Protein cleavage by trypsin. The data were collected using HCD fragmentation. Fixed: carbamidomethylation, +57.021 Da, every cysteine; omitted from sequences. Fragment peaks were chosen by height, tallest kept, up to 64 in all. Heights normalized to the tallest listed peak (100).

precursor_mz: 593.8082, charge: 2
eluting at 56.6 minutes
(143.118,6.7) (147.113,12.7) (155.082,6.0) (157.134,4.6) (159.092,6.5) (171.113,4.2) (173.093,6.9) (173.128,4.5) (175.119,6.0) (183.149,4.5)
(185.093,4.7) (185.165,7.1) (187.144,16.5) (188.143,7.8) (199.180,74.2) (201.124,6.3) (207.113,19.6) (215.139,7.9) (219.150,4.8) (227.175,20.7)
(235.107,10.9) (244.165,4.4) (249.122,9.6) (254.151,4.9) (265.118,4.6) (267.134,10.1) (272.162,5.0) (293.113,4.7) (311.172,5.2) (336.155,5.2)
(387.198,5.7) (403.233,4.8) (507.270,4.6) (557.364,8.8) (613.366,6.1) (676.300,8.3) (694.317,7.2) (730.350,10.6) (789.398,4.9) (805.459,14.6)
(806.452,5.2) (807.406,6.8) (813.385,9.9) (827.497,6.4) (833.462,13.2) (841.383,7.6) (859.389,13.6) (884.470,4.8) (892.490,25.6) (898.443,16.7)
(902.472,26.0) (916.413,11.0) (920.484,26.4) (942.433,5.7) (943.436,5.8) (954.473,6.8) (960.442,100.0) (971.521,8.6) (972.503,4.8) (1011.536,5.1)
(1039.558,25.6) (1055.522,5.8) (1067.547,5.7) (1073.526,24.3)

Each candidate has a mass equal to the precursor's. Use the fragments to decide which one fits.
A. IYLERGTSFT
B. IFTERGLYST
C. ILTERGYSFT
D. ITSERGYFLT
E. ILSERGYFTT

The peptide is ILTERGYSFT (C).

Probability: 0.99
Annotation:
int(LT-CO)	187.144
a2	199.180
int(SF-CO)	207.113
int(LT)	215.139
b2	227.175
int(SF)	235.107
y2-H2O	249.122
y2	267.134
y3-H2O	336.155
int(TER)	387.198
b5	613.366
y6	730.350
y7-H2O	841.383
y7	859.389
a8	892.490
b8-H2O	902.472
b8	920.484
y8-H2O	942.433
y8-H2O isotope	943.436
y8	960.442
a9	1039.558
y9-H2O	1055.522
b9	1067.547
y9	1073.526